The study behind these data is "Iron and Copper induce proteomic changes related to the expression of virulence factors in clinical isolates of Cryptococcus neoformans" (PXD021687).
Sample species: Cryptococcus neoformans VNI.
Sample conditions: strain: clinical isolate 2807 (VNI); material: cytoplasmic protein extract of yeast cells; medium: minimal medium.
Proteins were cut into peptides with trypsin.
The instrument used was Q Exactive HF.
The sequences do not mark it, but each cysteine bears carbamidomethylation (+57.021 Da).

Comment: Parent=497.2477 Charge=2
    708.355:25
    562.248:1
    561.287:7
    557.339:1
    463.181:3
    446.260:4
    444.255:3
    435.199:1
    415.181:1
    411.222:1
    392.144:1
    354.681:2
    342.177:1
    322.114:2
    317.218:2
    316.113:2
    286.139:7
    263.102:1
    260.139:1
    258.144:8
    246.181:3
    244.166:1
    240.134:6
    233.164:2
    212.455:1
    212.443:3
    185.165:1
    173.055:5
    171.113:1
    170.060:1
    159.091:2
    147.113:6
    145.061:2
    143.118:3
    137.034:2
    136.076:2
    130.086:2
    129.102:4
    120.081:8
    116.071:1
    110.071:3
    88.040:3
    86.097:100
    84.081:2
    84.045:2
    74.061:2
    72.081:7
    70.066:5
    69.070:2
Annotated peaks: 147.113 (y1); 246.181 (y2); 317.218 (y3); 446.260 (y4); 561.287 (y5); 708.355 (y6); 354.681 (y6++); 411.222 (y7++); 173.055 (b2); 286.139 (b3); 129.102 (y1-H2O); 130.086 (y1-NH3); 88.040 (a1); 145.061 (a2); 258.144 (a3); 143.118 (internal GI-CO); 171.113 (internal GI); 263.102 (internal FD); 316.113 (internal DEA); 392.144 (internal FDE); 415.181 (internal DEAV); 463.181 (internal FDEA); 72.081 (immonium V); 84.045 (immonium E-H2O); 84.081 (immonium K-NH3); 86.097 (immonium L/I); 120.081 (immonium F)
Best hit: DGIFDEAVK
Confidence: near certain
Modified residues: none
Chemical formula: C44H68N10O16
Monoisotopic mass: 992.4815 Da
Precursor error: -0.6 ppm
Share of listed intensity explained: 83%
Bonds covered: 7 of 8
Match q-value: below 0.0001
From protein: D-lactaldehyde dehydrogenase (CNAG_02182, J9VN11)
Protein positions: 68-76
Measured neutral mass: 992.481 Da
Stretches of unproven order: D1-G2